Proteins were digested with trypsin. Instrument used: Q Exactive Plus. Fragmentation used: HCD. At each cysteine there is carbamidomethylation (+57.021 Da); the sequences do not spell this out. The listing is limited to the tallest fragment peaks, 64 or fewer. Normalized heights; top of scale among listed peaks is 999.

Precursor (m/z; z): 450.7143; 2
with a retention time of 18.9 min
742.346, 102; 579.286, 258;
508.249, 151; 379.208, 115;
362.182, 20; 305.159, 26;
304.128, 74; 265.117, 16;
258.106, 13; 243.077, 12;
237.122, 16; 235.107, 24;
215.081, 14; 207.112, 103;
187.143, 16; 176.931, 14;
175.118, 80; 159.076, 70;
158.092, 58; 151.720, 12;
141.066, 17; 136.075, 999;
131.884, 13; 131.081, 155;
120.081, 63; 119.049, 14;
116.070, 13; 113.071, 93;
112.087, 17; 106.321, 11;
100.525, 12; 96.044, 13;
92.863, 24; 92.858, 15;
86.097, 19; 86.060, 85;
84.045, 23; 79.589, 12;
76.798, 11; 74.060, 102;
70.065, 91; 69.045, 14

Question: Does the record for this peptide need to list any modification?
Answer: No, there is none to report.

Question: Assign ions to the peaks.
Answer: [(175.118, "y1"), (379.208, "y3"), (508.249, "y4"), (579.286, "y5"), (742.346, "y6"), (159.076, "b2"), (158.092, "y1-NH3"), (305.159, "y2-NH3"), (362.182, "y3-NH3"), (141.066, "b2-H2O"), (304.128, "b3-H2O"), (131.081, "a2"), (207.112, "YA-CO internal"), (235.107, "YA internal"), (237.122, "TY-CO internal"), (258.106, "AEG internal"), (265.117, "TY internal"), (74.060, "immonium T"), (84.045, "immonium E-H2O"), (112.087, "immonium R-NH3"), (120.081, "immonium F"), (136.075, "immonium Y")]

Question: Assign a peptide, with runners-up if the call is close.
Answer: {"GTYAEGFR": "99%"}